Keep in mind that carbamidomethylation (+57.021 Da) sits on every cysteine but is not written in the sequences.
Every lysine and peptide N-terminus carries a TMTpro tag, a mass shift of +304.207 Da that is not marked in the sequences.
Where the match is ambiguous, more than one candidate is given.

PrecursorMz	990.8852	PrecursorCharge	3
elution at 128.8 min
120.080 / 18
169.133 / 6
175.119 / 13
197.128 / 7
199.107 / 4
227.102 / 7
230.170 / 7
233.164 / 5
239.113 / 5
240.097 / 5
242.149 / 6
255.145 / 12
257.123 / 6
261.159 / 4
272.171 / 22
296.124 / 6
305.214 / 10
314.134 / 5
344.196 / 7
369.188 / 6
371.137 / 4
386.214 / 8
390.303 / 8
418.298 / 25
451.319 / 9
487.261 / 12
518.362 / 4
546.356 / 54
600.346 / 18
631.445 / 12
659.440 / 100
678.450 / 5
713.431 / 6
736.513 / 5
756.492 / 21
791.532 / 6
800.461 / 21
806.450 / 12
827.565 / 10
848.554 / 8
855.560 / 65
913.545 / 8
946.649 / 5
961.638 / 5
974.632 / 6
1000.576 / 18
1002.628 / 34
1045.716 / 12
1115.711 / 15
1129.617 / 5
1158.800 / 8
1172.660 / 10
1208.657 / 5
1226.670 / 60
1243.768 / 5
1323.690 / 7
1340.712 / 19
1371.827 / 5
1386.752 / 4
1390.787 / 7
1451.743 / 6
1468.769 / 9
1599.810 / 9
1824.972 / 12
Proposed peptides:
- LQLPVFLQQMQNPESLSILTNPR	99%
Share of listed intensity explained: 85%; Cleavages seen: 22 of 22; From protein: Ubiquilin-4 (Ubqln4, Q99NB8); Location: 437-459; Taxon: Mus musculus; Precursor neutral mass: 2969.634 Da
Marked peaks:
175.12: y1
272.17: y2
386.21: y3
487.26: y4
600.35: y5
713.43: y6
800.46: y7
913.55: y8
1000.58: y9
1129.62: y10
1226.67: y11
1340.71: y12
1468.77: y13
1599.81: y14
418.30: b1
546.36: b2
659.44: b3
756.49: b4
855.56: b5
1002.63: b6
1115.71: b7
1243.77: b8
1371.83: b9
255.15: y2-NH3
369.19: y3-NH3
1208.66: y11-H2O
1323.69: y12-NH3
1451.74: y13-NH3
390.30: a1
518.36: a2
631.45: a3
827.57: a5
974.63: a6
169.13: PV-CO internal
197.13: PV internal
199.11: PE-CO internal
227.10: PE internal
233.16: FL-CO internal
242.15: QL internal
257.12: QQ internal
261.16: FL internal
296.12: PES-H2O internal
314.13: PES internal
344.20: PVF internal
120.08: immonium F
305.21: tag ion

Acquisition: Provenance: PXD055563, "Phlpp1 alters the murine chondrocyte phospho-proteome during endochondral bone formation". Derived from Mus musculus. The sample: material: chondrocytes; extract: total protein (unenriched); fraction: 12. Cleaved with trypsin. The measurements were made on Orbitrap Fusion Lumos.